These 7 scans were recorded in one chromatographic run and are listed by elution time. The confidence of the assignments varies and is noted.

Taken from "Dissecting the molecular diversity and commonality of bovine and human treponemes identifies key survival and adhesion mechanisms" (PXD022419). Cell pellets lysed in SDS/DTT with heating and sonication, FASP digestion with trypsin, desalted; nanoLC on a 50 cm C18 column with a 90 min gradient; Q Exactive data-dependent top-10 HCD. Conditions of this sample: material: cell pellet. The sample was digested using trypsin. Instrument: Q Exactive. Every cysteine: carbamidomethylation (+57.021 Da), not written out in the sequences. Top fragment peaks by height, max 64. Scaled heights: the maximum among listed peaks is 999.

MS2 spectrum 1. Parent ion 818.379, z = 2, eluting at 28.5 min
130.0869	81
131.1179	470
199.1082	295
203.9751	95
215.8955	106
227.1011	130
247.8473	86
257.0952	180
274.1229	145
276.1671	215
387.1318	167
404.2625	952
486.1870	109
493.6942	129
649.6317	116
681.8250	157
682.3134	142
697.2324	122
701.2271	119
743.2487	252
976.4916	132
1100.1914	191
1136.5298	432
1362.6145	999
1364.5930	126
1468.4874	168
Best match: ICPECGGELTDTRK
Assignment confidence: 90%
Other candidates: n/a
Calculated monoisotopic mass: 1634.7392 Da
Measured neutral mass: 1634.743 Da
Assignments:
404.2625: y3
976.4916: y9
1136.5298: y10
1362.6145: y12
681.8250: y12^2+
274.1229: b2
130.0869: y1-NH3
199.1082: internal-PE-CO
227.1011: internal-PE
387.1318: internal-CPE

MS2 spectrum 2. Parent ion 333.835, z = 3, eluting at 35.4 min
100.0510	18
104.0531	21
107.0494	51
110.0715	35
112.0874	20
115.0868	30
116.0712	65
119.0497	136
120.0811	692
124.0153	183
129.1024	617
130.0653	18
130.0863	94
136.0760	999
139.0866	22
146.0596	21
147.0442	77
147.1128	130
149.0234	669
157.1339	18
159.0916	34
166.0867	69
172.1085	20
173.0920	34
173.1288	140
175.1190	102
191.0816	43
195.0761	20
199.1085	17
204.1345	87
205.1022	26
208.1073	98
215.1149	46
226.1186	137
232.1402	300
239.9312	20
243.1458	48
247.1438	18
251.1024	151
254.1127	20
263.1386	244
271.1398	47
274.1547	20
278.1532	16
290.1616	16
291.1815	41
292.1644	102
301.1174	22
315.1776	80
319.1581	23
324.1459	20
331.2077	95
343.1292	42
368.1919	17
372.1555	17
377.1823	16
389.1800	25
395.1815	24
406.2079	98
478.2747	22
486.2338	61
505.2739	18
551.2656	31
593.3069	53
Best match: DYKDFVGR
Assignment confidence: 95%
Other candidates: n/a
Calculated monoisotopic mass: 998.4821 Da
Measured neutral mass: 998.483 Da
Assignments:
175.1190: y1
232.1402: y2
331.2077: y3
478.2747: y4
593.3069: y5
215.1149: y2-NH3
389.1800: b3-H2O
251.1024: a2
112.0874: R-NH3 immonium
120.0811: F immonium
136.0760: Y immonium

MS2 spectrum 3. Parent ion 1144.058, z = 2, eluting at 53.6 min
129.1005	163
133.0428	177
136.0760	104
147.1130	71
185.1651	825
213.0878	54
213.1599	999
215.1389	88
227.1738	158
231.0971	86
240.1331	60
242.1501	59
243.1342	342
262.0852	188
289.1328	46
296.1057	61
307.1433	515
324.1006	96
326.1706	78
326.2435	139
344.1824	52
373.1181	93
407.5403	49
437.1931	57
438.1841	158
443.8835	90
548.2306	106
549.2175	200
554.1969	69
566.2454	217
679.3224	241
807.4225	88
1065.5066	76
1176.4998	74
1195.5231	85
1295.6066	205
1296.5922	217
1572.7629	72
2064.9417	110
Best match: VIIETCYLTEEEKIQMCK
Assignment confidence: 99%
Other candidates: n/a
Calculated monoisotopic mass: 2286.0946 Da
Measured neutral mass: 2286.101 Da
Assignments:
147.1130: y1
307.1433: y2
438.1841: y3
566.2454: y4
679.3224: y5
807.4225: y6
1065.5066: y8
1295.6066: y10
213.1599: b2
326.2435: b3
289.1328: y2-H2O
548.2306: y4-H2O
549.2175: y4-NH3
185.1651: a2
213.0878: internal-ET-H2O
215.1389: internal-LT
227.1738: internal-II
231.0971: internal-ET
242.1501: internal-IQ
243.1342: internal-IE
262.0852: internal-TC
296.1057: internal-CY-CO
324.1006: internal-CY
326.1706: internal-IET-H2O
344.1824: internal-IET
133.0428: C(cam) immonium
136.0760: Y immonium

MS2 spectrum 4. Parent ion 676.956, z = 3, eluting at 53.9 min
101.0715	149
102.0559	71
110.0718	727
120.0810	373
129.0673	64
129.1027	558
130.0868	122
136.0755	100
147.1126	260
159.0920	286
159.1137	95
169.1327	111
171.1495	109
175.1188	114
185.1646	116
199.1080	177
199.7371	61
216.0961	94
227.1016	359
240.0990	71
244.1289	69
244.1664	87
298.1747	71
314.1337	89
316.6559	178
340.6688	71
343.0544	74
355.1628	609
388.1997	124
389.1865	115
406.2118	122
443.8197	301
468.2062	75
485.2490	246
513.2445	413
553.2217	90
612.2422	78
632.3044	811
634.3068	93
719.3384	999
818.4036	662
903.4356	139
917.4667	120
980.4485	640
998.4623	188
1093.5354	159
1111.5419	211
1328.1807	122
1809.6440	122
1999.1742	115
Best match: AGHWCPDCAAPPWNFDK
Assignment confidence: 90%
Other candidates: n/a
Calculated monoisotopic mass: 2027.8407 Da
Measured neutral mass: 2027.846 Da
Assignments:
147.1126: y1
355.1628: y5^2+
903.4356: y7
129.0673: b2
612.2422: b5
129.1027: y1-H2O
130.0868: y1-NH3
244.1289: y2-H2O
101.0715: a2
110.0718: H immonium
120.0810: F immonium
159.0920: W immonium
Probable second peptide in the scan: IDFHPETGTLVVSPEQMK [z=3] - y3 406.2118, b4 513.2445, y5 632.3044, y6 719.3384, y7 818.4036, b9 998.4623, b10 1111.5419

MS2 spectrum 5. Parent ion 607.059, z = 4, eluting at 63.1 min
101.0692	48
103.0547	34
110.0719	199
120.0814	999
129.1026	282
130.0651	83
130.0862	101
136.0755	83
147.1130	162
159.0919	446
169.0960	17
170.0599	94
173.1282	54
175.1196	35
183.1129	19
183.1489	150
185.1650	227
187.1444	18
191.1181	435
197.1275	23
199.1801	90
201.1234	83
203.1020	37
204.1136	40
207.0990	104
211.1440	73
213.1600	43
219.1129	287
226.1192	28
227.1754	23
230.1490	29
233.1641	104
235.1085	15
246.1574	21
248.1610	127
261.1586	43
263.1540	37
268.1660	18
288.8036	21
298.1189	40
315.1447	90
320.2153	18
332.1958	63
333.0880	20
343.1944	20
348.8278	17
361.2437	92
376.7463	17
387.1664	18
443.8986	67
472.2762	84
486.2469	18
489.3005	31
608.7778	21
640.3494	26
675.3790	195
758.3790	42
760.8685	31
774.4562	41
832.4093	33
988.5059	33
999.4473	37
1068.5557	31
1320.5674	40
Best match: AFIVTDKYLHDCGMVWQLTK
Assignment confidence: 90%
Other candidates: n/a
Calculated monoisotopic mass: 2424.1970 Da
Measured neutral mass: 2424.207 Da
Assignments:
147.1130: y1
248.1610: y2
361.2437: y3
489.3005: y4
675.3790: y5
774.4562: y6
219.1129: b2
332.1958: b3
760.8685: b13^2+
129.1026: y1-H2O
130.0862: y1-NH3
230.1490: y2-H2O
472.2762: y4-NH3
191.1181: a2
173.1282: internal-VT-CO
183.1129: internal-VT-H2O
185.1650: internal-IV-CO
201.1234: internal-VT
213.1600: internal-IV
233.1641: internal-FI-CO
261.1586: internal-FI
315.1447: internal-WQ
333.0880: internal-DCG
110.0719: H immonium
120.0814: F immonium
136.0755: Y immonium
159.0919: W immonium

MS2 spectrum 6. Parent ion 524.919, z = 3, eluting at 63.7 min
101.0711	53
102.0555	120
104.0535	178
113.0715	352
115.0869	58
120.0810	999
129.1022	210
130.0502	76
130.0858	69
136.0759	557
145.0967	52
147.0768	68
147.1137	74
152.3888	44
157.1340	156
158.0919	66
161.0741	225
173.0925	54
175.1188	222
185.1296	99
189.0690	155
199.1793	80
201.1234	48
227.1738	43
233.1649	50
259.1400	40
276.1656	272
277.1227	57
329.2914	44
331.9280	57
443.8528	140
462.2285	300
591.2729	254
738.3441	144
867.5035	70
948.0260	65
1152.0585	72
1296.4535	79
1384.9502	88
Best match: GMLLAADYFEGETR
Assignment confidence: 90%
Other candidates: n/a
Calculated monoisotopic mass: 1571.7290 Da
Measured neutral mass: 1571.735 Da
Assignments:
175.1188: y1
276.1656: y2
462.2285: y4
591.2729: y5
738.3441: y6
189.0690: b2
158.0919: y1-NH3
259.1400: y2-NH3
161.0741: a2
157.1340: internal-LA-CO
185.1296: internal-LA
199.1793: internal-LL-CO
227.1738: internal-LL
102.0555: E immonium
104.0535: M immonium
120.0810: F immonium
136.0759: Y immonium

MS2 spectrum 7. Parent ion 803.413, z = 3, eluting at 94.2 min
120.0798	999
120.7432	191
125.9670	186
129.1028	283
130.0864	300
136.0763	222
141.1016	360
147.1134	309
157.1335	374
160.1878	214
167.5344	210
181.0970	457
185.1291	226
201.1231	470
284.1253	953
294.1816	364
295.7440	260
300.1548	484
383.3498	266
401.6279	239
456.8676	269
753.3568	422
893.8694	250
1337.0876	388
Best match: ALDLTGLPTLPADMFVAWDSFK
Assignment confidence: 60%
Other candidates: something else (confidence 40%)
Measured neutral mass: 2407.217 Da
Assignments:
147.1134: y1
294.1816: y2
753.3568: y6
185.1291: b2
300.1548: b3
129.1028: y1-H2O
130.0864: y1-NH3
157.1335: a2
284.1253: internal-PAD
120.0798: F immonium